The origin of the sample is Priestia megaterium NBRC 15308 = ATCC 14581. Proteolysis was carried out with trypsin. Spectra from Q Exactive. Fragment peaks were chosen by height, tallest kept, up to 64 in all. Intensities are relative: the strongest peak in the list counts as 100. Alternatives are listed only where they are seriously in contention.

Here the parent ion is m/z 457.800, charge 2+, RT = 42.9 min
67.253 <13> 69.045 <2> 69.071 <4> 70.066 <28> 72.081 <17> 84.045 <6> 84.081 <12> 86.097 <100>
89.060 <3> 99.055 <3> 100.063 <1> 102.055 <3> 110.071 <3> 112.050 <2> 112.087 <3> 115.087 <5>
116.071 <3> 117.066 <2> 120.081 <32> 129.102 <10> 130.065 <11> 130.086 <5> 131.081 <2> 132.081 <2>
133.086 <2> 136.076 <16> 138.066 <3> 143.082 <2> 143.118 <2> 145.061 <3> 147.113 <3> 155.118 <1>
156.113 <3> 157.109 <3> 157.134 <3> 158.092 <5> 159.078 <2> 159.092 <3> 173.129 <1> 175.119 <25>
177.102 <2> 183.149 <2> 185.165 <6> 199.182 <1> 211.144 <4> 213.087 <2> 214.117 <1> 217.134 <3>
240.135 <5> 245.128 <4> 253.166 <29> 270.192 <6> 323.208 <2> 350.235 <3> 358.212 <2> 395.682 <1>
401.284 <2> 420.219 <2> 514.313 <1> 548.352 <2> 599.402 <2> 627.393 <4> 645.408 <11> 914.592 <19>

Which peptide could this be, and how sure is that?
{"LRPFLLR": "95%"}

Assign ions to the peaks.
86.10 [imm(L/I)]; 120.08 [imm(F)]; 253.17 [b2-NH3]; 70.07 [imm(P)]; 175.12 [y1]; 914.59 [p]; 645.41 [y5]; 270.19 [b2]; 158.09 [y1-NH3]; 245.13 [internal PF]; 627.39 [b5]; 112.09 [imm(R-NH3)]; 157.11 [y1-H2O]; 217.13 [internal PF-CO]; 401.28 [y3]; 323.21 [y5++]; 548.35 [y4]; 358.21 [internal PFL]; 599.40 [a5]; 514.31 [b4]

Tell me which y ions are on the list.
y1, y3, y4 and y5.

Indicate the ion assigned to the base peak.
m/z 86.097: imm(L/I), the immonium ion of leucine or isoleucine.

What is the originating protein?
NifU-like domain protein (BG04_1962, A0A0B6AKI5), residues 12 to 18.